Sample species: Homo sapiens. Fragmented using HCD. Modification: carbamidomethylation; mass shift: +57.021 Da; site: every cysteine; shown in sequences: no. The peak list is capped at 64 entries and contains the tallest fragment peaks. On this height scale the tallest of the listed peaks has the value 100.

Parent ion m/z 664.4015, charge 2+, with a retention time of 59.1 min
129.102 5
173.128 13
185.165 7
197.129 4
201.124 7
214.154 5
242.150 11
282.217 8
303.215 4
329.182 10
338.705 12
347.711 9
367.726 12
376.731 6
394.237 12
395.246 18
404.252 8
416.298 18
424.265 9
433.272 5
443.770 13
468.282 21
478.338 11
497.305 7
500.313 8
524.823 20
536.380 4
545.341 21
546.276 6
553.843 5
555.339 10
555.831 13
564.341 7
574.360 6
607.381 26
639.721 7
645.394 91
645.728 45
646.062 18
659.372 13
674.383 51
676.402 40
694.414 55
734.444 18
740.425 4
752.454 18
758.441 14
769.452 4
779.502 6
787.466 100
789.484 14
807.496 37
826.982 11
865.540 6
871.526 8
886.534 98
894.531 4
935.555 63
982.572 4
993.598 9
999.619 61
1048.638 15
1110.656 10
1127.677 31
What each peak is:
y2 303.215
y3 416.298
y4 545.341
y5 674.383
y6 787.466
y6²⁺ 394.237
y7 886.534
y7²⁺ 443.770
y8 999.619
y8²⁺ 500.313
y9 1127.677
y9²⁺ 564.341
b2 201.124
b3 329.182
y1-H2O 129.102
y6-H2O 769.452
y9-NH3 1110.656
y9-H2O²⁺ 555.339
y9-NH3²⁺ 555.831
a2 173.128
internal IQ-CO 214.154
internal IQ 242.150
Assignment: SIQIVLEELRK (almost certain, 99%)
Chemical formula: C59H106N16O18
Calculated mass: 1326.7871 Da
Matched intensity: 42%
Source protein: Vacuolar protein-sorting-associated protein 25 (VPS25, Q9BRG1)
Location: 73-83
Order not fixed by the main ion series: S1-I2, R10-K11